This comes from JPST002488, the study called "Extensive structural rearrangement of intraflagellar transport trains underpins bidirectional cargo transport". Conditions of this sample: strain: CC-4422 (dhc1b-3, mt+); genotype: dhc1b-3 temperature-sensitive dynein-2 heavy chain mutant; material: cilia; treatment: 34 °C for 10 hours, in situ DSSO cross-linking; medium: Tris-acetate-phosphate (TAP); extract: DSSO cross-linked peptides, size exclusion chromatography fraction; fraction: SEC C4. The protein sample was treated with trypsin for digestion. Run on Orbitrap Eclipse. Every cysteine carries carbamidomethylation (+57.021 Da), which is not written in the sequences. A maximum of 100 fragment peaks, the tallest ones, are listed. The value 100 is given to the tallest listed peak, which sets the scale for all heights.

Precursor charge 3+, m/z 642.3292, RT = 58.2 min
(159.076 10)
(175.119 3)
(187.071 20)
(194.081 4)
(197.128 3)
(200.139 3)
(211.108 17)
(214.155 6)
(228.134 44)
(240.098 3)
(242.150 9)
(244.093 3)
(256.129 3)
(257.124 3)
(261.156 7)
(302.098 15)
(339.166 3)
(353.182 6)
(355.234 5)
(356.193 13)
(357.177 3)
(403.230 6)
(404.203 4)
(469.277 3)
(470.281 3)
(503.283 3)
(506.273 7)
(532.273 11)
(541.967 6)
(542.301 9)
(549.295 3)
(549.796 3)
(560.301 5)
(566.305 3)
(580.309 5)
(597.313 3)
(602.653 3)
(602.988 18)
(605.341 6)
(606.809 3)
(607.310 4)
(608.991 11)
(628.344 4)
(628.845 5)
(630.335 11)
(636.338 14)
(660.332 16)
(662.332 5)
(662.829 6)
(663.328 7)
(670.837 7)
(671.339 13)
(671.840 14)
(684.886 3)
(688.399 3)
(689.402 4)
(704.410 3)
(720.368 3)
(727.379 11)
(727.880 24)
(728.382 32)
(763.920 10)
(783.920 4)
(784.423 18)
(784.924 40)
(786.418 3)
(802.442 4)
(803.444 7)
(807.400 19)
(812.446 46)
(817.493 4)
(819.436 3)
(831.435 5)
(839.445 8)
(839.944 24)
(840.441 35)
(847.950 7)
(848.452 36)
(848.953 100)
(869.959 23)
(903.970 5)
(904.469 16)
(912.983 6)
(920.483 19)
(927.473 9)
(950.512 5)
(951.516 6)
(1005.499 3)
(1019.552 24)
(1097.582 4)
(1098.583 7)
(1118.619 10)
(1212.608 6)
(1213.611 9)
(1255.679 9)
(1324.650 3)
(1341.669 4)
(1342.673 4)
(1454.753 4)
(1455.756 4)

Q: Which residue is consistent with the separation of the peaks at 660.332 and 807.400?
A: A residue mass of 147.068, that of phenylalanine (F), matches the observed gap of 147.068.

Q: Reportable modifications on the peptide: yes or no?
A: Negative.

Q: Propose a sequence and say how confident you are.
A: ADDPSALHVVLFQEVER (prob. 0.99)

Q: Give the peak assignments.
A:
159.076,a2
175.119,y1
187.071,b2
256.129,int PSA
302.098,b3
339.166,int QEV-H2O
357.177,int QEV
403.230,y3
404.203,y6++
506.273,int PSALH
532.273,y4
541.967,y14+++
542.301,y14+++ isotope
580.309,y15+++
605.341,int PSALHV
628.344,y10++
628.845,y10++ isotope
660.332,y5
684.886,y11++
763.920,y13++
803.444,y14-H2O++
807.400,y6
812.446,y14++
869.959,y15++
920.483,y7
927.473,y16++
1005.499,b10
1019.552,y8
1118.619,y9
1255.679,y10
Probably mixed in: VQQLLQDFFNGKELNK (3+, m/z 641.01): b2 228.134, y2 261.156, b3 356.193, b4 469.277, y4 503.283, y6 688.399, y7 802.442